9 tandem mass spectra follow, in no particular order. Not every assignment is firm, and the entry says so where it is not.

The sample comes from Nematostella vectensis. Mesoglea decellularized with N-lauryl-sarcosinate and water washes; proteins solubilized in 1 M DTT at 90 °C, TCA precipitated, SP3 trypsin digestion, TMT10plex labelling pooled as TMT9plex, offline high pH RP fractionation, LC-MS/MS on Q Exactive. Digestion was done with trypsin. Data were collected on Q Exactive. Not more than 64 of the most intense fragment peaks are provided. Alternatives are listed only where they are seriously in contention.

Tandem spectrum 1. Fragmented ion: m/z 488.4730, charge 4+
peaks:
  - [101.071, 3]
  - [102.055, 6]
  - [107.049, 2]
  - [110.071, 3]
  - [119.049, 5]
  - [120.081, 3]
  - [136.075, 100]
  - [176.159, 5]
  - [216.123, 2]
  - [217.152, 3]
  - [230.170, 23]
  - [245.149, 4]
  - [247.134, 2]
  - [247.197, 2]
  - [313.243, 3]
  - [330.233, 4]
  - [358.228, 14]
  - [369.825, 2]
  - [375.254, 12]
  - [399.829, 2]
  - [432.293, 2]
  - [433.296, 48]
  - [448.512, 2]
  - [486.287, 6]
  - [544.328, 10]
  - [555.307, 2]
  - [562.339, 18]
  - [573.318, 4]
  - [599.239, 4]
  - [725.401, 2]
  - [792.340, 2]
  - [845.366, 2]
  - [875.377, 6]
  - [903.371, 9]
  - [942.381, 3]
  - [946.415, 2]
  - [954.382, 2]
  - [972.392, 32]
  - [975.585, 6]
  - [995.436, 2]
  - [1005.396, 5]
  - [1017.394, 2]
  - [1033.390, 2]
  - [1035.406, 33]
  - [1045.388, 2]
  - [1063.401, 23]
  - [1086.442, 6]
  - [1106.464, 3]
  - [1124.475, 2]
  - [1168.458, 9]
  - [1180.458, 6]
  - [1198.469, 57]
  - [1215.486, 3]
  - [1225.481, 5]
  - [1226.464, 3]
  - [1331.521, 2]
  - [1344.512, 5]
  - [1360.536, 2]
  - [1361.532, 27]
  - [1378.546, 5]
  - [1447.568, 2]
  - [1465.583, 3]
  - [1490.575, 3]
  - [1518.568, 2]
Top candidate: [TMT6plex]-QQSYEC[Carbamidomethyl]YYEGK[TMT6plex] + a potassium ion in place of a proton (+37.956 Da) (site open)
Conf.: 90%
Other contenders: n/a
Ions assigned: imm(Y) at 136.075 | y7-NH3 at 1198.469 | y2 at 433.296 | a6 at 1035.406 | y8-NH3 at 1361.532 | whole tag at 230.170 | b6 at 1063.401 | y3 at 562.339 | b1 at 358.228 | y3-H2O at 544.328 | b5 at 903.371 | b2 at 486.287 | a5 at 875.377 | imm(E) at 102.055 | y8 at 1378.546 | y7-H2O^2 at 599.239 | a1 at 330.233 | b3 at 573.318 | b7 at 1226.464 | a9 at 1490.575 | y7 at 1215.486 | imm(Q) at 101.071 | y2^2 at 217.152 | y9 at 1465.583 | b9 at 1518.568 | y4 at 725.401 | y9-H2O at 1447.568 | y8-H2O at 1360.536 | b3-H2O at 555.307 | b6-H2O at 1045.388

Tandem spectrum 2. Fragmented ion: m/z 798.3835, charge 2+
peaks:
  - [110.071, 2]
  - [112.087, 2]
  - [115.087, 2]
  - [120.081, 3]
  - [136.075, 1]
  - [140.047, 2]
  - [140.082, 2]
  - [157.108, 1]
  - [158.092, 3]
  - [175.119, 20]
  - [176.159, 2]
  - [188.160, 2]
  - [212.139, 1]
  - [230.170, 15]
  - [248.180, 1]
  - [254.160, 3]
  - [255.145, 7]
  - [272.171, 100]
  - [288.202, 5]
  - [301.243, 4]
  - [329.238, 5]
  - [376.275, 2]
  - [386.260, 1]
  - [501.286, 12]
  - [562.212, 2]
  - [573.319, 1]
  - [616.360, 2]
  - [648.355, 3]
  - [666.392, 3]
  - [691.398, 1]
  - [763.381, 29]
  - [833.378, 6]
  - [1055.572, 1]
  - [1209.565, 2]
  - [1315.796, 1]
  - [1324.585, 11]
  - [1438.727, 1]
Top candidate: [TMT6plex]-VGN[Deamidated]FDPFSDDPR
Conf.: 99%
Other contenders: n/a
Calculated monoisotopic mass: 1594.7466 Da; Mass error: +3.6 ppm; Order not fixed by the main ion series: P6-D9
Ions assigned: y2 at 272.171 | b5 at 763.381 | y1 at 175.119 | whole tag at 230.170 | b3 at 501.286 | b10 at 1324.585 | y2-NH3 at 255.145 | y7 at 833.378 | b1 at 329.238 | a1 at 301.243 | imm(F) at 120.081 | y2-H2O at 254.160 | b4 at 648.355 | y1-NH3 at 158.092 | internal-PFSDD at 562.212 | b9 at 1209.565 | imm(R-NH3) at 112.087 | b2 at 386.260 | y1-H2O at 157.108

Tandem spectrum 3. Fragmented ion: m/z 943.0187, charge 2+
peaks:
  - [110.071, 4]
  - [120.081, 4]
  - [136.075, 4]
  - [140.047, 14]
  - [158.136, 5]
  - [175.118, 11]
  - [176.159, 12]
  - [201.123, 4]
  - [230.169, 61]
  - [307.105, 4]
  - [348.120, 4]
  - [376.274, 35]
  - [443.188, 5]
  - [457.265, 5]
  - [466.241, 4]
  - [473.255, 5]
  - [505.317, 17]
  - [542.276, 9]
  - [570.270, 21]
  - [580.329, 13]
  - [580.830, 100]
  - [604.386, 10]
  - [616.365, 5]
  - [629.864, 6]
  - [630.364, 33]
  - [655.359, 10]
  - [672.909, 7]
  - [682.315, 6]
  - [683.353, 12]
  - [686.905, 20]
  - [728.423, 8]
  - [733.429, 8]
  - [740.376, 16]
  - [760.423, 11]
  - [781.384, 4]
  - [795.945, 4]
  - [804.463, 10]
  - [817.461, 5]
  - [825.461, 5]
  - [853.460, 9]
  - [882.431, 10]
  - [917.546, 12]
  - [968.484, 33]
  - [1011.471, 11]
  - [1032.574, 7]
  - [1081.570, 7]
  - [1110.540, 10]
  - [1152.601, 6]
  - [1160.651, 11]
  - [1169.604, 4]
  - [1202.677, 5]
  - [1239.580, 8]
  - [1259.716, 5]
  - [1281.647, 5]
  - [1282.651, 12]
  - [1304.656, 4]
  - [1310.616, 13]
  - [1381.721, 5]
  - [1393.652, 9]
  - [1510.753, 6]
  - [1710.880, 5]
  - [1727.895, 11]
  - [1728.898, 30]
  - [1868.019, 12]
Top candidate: [TMT6plex]-NEN[Ammonia-loss]LGIDLAEVEK[TMT6plex]
Conf.: 75%
Other contenders: n/a
Ions assigned: whole tag at 230.169 | y1 at 376.274 | b7 at 968.484 | b3 at 570.270 | y2 at 505.317 | b5 at 740.376 | b4 at 683.353 | y6 at 917.546 | y3 at 604.386 | y5 at 804.463 | a4 at 655.359 | a3 at 542.276 | b6 at 853.460 | y4 at 733.429 | y7 at 1032.574 | b8 at 1081.570 | b9 at 1152.601 | y9 at 1202.677 | b10 at 1281.647 | b2 at 473.255 | a6 at 825.461

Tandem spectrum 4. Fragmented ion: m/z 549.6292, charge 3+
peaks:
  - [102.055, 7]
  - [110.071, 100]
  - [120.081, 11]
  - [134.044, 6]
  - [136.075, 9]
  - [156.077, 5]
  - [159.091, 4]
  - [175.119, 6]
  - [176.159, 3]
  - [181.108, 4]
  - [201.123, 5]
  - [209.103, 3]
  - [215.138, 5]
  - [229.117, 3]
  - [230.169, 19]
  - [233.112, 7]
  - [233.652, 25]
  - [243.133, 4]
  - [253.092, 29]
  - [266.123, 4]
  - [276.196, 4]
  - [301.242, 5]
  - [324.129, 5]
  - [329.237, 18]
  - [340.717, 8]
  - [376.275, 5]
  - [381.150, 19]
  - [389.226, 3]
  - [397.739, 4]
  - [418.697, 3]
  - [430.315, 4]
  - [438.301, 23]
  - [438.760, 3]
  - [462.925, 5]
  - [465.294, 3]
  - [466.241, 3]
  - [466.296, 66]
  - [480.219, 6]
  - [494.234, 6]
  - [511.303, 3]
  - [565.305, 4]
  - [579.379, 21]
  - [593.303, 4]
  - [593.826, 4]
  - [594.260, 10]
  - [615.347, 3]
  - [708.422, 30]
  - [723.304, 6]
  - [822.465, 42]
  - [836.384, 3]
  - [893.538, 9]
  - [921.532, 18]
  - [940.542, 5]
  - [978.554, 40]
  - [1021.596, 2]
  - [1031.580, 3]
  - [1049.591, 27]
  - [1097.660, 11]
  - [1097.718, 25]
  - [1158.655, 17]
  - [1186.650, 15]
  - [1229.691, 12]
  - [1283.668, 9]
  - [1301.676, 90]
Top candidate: [TMT6plex]-VHLENVGAHDIVD
Conf.: 99%
Other contenders: n/a
Calculated monoisotopic mass: 1645.8627 Da; Mass error: +1.9 ppm; Order not fixed by the main ion series: none
Ions assigned: imm(H) at 110.071 | b10 at 1301.676 | b2 at 466.296 | b5 at 822.465 | b7 at 978.554 | b4 at 708.422 | internal-HD at 253.092 | b8 at 1049.591 | b2^2 at 233.652 | a2 at 438.301 | b3 at 579.379 | internal-GAHD at 381.150 | whole tag at 230.169 | b1 at 329.237 | b6 at 921.532 | a9 at 1158.655 | b9 at 1186.650 | a6 at 893.538 | b10-H2O at 1283.668 | imm(E) at 102.055 | y2 at 233.112 | internal-HLEN at 494.234 | y1 at 134.044 | a1 at 301.242 | internal-AHD at 324.129 | internal-DI-CO at 201.123 | internal-LE-CO at 215.138 | b9^2 at 593.826 | internal-AH-CO at 181.108 | internal-GAH at 266.123 | internal-LE at 243.133 | b8-H2O at 1031.580 | internal-AH at 209.103 | internal-DI at 229.117 | a8 at 1021.596

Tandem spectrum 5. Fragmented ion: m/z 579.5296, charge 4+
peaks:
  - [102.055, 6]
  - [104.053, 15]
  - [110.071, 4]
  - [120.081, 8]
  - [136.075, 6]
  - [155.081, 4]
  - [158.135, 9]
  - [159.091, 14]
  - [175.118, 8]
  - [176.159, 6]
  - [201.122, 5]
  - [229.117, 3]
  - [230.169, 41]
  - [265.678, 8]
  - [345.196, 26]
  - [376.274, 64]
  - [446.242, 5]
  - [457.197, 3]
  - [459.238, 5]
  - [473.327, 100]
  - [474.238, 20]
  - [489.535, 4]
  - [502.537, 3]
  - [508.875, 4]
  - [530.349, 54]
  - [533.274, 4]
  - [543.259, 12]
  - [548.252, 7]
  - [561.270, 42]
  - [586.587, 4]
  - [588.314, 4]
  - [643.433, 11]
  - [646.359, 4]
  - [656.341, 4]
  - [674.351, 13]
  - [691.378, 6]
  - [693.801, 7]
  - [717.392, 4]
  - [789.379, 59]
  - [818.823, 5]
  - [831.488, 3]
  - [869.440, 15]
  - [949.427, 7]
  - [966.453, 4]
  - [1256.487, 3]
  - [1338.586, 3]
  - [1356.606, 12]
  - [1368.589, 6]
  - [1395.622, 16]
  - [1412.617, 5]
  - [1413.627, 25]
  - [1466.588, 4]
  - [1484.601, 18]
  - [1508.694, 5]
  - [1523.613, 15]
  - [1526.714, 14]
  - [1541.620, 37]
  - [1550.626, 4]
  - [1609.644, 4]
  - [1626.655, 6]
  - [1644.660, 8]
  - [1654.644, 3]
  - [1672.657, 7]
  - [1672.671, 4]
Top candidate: [TMT6plex]-DESLDLGGWEDGMLGPK[TMT6plex] plus a calcium ion in place of two protons (+37.947 Da), site not determined
Conf.: 90%
Other contenders: n/a
Ions assigned: y2 at 473.327 | y1 at 376.274 | b5 at 789.379 | y3 at 530.349 | b3 at 561.270 | whole tag at 230.169 | b12 at 1541.620 | b1 at 345.196 | y11 at 1413.627 | b2 at 474.238 | b11 at 1484.601 | y11-H2O at 1395.622 | b12-H2O at 1523.613 | imm(M) at 104.053 | y12 at 1526.714 | imm(W) at 159.091 | b4 at 674.351 | y10 at 1356.606 | b3-H2O at 543.259 | y4 at 643.433 | a13 at 1644.660 | y3^2 at 265.678 | y8-H2O^2 at 548.252 | imm(E) at 102.055 | a2 at 446.242 | y12-H2O at 1508.694 | internal-SL at 201.122 | a3 at 533.274 | b11-H2O at 1466.588 | b13 at 1672.671 | y7-H2O at 966.453 | internal-GP at 155.081 | a4 at 646.359 | b4-H2O at 656.341 | b13-H2O at 1654.644 | internal-LD at 229.117 | y10-H2O at 1338.586 | y6 at 831.488

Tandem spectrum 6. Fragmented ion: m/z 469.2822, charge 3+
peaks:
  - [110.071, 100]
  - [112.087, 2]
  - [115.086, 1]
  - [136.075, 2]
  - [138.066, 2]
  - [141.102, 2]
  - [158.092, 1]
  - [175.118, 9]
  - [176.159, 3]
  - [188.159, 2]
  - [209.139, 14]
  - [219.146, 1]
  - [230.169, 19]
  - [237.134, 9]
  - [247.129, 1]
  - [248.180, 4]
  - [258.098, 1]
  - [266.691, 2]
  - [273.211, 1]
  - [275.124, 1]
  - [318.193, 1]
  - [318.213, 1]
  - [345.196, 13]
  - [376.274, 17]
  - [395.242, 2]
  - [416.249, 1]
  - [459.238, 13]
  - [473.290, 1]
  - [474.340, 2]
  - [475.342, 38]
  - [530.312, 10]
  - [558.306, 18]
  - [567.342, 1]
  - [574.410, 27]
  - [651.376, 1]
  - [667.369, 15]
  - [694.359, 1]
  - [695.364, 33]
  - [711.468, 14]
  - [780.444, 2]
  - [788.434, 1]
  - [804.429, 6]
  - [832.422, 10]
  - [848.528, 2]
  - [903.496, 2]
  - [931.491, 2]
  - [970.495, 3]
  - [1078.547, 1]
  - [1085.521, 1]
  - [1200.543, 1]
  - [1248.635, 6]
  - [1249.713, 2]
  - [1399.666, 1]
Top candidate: [TMT6plex]-N[Deamidated]NVHHVVK[TMT6plex]
Conf.: 98%
Other contenders: n/a
Calculated monoisotopic mass: 1404.8243 Da; Mass error: +0.3 ppm; Order not fixed by the main ion series: none
Ions assigned: imm(H) at 110.071 | y2 at 475.342 | b4 at 695.364 | y3 at 574.410 | whole tag at 230.169 | b3 at 558.306 | y1 at 376.274 | a4 at 667.369 | y4 at 711.468 | internal-VH-CO at 209.139 | b1 at 345.196 | b2 at 459.238 | a3 at 530.312 | b5 at 832.422 | internal-VH at 237.134 | a5 at 804.429 | b6 at 931.491 | y5 at 848.528 | a6 at 903.496 | internal-HH at 275.124 | internal-HH-CO at 247.129 | y5-NH3^2 at 416.249

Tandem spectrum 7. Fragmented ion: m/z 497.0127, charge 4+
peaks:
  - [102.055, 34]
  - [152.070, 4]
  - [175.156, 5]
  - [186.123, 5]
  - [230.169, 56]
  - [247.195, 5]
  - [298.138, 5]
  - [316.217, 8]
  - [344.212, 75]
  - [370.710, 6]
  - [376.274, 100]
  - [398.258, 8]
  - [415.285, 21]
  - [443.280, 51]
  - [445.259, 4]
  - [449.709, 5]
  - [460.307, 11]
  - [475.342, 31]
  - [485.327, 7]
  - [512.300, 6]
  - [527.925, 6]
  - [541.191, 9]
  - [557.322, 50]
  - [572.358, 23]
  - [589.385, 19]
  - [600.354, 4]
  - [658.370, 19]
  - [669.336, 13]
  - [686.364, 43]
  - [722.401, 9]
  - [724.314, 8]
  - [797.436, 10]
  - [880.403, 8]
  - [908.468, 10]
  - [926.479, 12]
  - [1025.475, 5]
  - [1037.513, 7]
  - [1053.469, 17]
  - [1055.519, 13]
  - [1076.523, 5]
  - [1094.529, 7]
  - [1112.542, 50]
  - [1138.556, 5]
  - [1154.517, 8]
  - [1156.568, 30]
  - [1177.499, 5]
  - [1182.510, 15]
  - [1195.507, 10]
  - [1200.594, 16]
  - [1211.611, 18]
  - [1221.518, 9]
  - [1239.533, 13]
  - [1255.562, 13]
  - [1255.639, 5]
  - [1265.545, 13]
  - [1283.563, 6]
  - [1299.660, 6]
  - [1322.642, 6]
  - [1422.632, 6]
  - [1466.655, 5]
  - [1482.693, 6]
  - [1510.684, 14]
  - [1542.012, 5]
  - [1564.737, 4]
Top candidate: [TMT6plex]-NVNEVTEETLNVK[TMT6plex] plus a calcium ion in place of two protons (+37.947 Da), site not determined
Conf.: 90%
Other contenders: n/a
Ions assigned: y1 at 376.274 | b1 at 344.212 | whole tag at 230.169 | b2 at 443.280 | b3 at 557.322 | b4 at 686.364 | imm(E) at 102.055 | y2 at 475.342 | y3-NH3 at 572.358 | a2 at 415.285 | a4 at 658.370 | y3 at 589.385 | b7 at 1053.469 | y8 at 1200.594 | b8 at 1182.510 | b11 at 1510.684 | b4-NH3 at 669.336 | b9-H2O at 1265.545 | a9 at 1255.562 | a1 at 316.217 | a8 at 1154.517 | a11 at 1482.693 | y9 at 1299.660 | b9 at 1283.563 | a7 at 1025.475

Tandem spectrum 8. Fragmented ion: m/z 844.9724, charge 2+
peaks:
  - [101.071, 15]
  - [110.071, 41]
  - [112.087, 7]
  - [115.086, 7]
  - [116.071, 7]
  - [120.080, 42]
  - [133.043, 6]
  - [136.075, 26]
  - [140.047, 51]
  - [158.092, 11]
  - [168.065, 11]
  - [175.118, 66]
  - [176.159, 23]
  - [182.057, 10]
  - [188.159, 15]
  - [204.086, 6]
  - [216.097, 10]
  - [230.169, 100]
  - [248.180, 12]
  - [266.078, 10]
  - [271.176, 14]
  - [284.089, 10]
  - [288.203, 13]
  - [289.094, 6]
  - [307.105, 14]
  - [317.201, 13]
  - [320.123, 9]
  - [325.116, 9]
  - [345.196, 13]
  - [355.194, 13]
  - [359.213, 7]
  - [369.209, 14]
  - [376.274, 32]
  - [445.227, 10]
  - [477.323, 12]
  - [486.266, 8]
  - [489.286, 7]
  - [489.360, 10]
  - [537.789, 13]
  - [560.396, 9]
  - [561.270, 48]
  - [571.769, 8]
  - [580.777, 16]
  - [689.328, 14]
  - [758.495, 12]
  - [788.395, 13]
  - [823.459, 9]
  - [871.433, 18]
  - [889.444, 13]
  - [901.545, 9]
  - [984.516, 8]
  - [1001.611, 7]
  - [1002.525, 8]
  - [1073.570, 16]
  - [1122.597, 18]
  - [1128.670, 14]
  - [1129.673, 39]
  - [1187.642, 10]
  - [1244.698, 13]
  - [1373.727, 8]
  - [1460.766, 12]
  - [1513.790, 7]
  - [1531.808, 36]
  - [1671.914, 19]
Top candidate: [TMT6plex]-SEDQVTLAISQIR
Conf.: 99%
Other contenders: n/a
Calculated monoisotopic mass: 1687.9308 Da; Mass error: -0.3 ppm; Order not fixed by the main ion series: E2-D3, I9-Q11
Ions assigned: whole tag at 230.169 | y1 at 175.118 | b3 at 561.270 | b6-H2O at 871.433 | b8 at 1073.570 | imm(Q) at 101.071 | b4 at 689.328 | y2-NH3 at 271.176 | y10 at 1128.670 | b6 at 889.444 | y2 at 288.203 | b5 at 788.395 | b1 at 317.201 | y1-NH3 at 158.092 | y8 at 901.545 | y4-NH3 at 486.266 | b7 at 1002.525 | b7-H2O at 984.516 | imm(R-NH3) at 112.087

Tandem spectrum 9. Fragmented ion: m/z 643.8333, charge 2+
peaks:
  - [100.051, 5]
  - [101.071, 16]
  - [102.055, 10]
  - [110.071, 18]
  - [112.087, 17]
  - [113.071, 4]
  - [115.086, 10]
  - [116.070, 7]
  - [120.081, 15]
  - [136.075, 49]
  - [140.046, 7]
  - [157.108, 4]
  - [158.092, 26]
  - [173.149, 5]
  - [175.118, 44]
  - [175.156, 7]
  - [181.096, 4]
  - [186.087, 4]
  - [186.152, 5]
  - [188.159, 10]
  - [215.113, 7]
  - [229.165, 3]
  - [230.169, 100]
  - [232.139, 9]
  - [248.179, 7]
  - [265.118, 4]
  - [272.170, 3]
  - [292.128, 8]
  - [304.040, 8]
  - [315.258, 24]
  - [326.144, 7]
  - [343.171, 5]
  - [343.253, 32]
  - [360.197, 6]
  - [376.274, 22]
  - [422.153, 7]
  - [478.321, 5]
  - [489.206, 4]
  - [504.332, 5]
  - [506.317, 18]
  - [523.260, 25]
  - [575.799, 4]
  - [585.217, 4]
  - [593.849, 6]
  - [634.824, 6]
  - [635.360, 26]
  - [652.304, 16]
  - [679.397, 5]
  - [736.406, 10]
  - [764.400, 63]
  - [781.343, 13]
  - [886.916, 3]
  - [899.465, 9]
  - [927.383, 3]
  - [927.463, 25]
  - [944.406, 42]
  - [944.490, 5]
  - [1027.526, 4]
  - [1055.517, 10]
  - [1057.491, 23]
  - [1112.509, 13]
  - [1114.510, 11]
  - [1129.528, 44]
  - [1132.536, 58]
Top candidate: [TMT6plex]-LYEEYQGR
Conf.: 99%
Other contenders: n/a
Calculated monoisotopic mass: 1285.6506 Da; Mass error: +1.2 ppm; Order not fixed by the main ion series: none
Ions assigned: whole tag at 230.169 | b4 at 764.400 | imm(Y) at 136.075 | y1 at 175.118 | y7 at 944.406 | b1 at 343.253 | b3 at 635.360 | y1-NH3 at 158.092 | b5 at 927.463 | y4 at 523.260 | a1 at 315.258 | b2 at 506.317 | imm(R-NH3) at 112.087 | y5 at 652.304 | imm(Q) at 101.071 | y6 at 781.343 | a4 at 736.406 | imm(E) at 102.055 | b6 at 1055.517 | a5 at 899.465 | y2 at 232.139 | internal-YQ at 292.128 | y2-NH3 at 215.113 | internal-YEE at 422.153 | y3 at 360.197 | prec-H2O^2 at 634.824 | y3-NH3 at 343.171 | a2 at 478.321 | internal-YEEY at 585.217 | a6 at 1027.526 | internal-QG at 186.087 | y1-H2O at 157.108 | y7-NH3 at 927.383